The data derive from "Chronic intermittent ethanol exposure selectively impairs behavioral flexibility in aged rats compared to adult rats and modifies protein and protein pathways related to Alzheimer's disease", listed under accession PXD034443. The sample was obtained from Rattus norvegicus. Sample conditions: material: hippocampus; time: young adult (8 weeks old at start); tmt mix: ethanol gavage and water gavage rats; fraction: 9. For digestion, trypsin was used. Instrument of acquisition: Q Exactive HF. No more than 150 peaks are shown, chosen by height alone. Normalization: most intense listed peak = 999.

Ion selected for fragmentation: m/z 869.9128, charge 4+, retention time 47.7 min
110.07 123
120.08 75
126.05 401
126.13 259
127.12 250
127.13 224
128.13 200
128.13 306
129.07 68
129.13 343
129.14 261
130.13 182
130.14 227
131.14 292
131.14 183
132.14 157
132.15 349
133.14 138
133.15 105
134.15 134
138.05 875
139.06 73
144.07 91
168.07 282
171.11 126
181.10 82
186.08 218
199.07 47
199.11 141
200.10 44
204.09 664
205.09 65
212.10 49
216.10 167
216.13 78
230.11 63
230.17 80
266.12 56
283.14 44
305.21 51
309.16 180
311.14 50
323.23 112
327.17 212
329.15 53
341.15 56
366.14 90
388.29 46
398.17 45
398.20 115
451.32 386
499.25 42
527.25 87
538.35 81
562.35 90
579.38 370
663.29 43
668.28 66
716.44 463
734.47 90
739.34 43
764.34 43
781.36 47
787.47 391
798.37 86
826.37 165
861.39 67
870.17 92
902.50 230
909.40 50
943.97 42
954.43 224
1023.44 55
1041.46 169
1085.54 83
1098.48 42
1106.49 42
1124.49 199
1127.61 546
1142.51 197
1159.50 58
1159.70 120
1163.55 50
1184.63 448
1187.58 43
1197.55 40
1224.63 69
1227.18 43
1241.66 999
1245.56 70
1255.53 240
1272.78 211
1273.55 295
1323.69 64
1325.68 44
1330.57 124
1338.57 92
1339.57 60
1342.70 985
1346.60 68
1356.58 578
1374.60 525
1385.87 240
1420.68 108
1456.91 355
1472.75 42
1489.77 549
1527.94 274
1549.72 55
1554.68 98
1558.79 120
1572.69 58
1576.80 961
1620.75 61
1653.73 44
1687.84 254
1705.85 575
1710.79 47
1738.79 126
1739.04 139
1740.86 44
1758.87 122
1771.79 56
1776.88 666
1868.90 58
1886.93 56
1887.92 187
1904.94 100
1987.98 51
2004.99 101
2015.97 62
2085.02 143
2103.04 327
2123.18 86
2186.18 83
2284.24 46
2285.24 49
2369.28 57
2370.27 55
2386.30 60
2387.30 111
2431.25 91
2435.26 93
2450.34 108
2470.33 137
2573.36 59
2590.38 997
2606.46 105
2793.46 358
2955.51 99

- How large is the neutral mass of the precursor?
  From (m/z − 1.00728) × 4 we get 3475.622 Da.

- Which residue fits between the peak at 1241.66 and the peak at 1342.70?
  The gap amounts to 101.04; the matching residue is threonine (T) at residue mass 101.05.

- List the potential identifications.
  TNSDSALHQSTMTPTQAESFTGGPQDAHQK(tmtpro) (very high)

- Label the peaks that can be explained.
  110.07 imm. H, 120.08 imm. F, 126.13 reporter ion, 127.12 reporter ion, 127.13 reporter ion, 128.13 reporter ion, 128.13 reporter ion, 129.13 reporter ion, 129.14 reporter ion, 130.13 reporter ion, 130.14 reporter ion, 131.14 reporter ion, 131.14 reporter ion, 132.14 reporter ion, 132.15 reporter ion, 133.14 reporter ion, 133.15 reporter ion, 134.15 reporter ion, 171.11 TP-CO internal, 181.10 TP-H2O internal, 199.07 b2-NH3, 199.11 TP internal, 200.10 QA internal, 212.10 GGP internal, 216.10 b2, 230.11 TQ internal, 266.12 HQ internal, 283.14 GPQ internal, 305.21 intact tag, 309.16 PTQ-H2O internal, 311.14 QAE-H2O internal, 327.17 PTQ internal, 329.15 QAE internal, 341.15 PQD internal, 398.17 GPQD internal, 398.20 PTQA internal, 451.32 y1, 527.25 PTQAE internal, 562.35 y2-NH3, 579.38 y2, 716.44 y3, 787.47 y4, 798.37 a8, 826.37 b8, 902.50 y5, 943.97 y15-H2O^2, 954.43 b9, 1023.44 b10-H2O, 1041.46 b10, 1124.49 b11-H2O, 1127.61 y7, 1142.51 b11, 1184.63 y8, 1224.63 y9-NH3, 1241.66 y9, 1245.56 a12, 1255.53 b12-H2O, 1273.55 b12, 1325.68 y10-NH3, 1342.70 y10, 1346.60 a13, 1356.58 b13-H2O, 1374.60 b13, 1472.75 y11-NH3, 1489.77 y11, 1554.68 b15-H2O, 1558.79 y12-H2O, 1572.69 b15, 1576.80 y12, 1687.84 y13-H2O, 1705.85 y13, 1758.87 y14-H2O, 1771.79 b17, 1776.88 y14, 1886.93 y15-H2O, 1887.92 y15-NH3, 1904.94 y15, 1987.98 y16-H2O, 2085.02 y17-H2O, 2103.04 y17